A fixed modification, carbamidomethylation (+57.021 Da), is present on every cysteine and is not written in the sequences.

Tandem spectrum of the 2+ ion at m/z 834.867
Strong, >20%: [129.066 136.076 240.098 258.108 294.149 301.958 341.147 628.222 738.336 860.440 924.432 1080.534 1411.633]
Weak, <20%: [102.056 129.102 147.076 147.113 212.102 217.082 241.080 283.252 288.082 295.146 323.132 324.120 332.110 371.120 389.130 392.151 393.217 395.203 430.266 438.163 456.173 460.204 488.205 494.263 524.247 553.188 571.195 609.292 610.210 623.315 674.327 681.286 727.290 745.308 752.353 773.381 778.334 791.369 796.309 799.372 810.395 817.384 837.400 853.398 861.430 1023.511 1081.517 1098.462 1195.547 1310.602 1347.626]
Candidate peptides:
1. EQTDDGVSVEDTVM(+15.99)K: 99%
Modified residues: oxidation on M14 | Molecular formula: C66H109N17O31S | Explained intensity: 67% | Bonds covered: 13 of 14 | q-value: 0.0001 | Observed mass: 1667.719 Da
Fragment matches:
147.113: y1+
294.149: y2+
393.217: y3+
494.263: y4+
609.292: y5+
738.336: y6+
837.400: y7+
924.432: y8+
1023.511: y9+
1080.534: y10+
1195.547: y11+
1310.602: y12+
1411.633: y13+
258.108: b2+
745.308: b7+
129.102: y1-H2O+
430.266: y4-CH4SO+
860.440: y8-CH4SO+
1347.626: y13-CH4SO+
240.098: b2-H2O+
241.080: b2-NH3+
341.147: b3-H2O+
456.173: b4-H2O+
571.195: b5-H2O+
628.222: b6-H2O+
727.290: b7-H2O+
102.056: a1+
217.082: TD internal
288.082: DDG internal
332.110: TDD internal
389.130: TDDG internal

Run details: In terms of species, the sample is from Arabidopsis thaliana. The sample: strain: Columbia-0; genotype: wild type. The enzyme used for digestion was trypsin. Tandem mass spectra were obtained on Q Exactive HF by means of HCD fragmentation.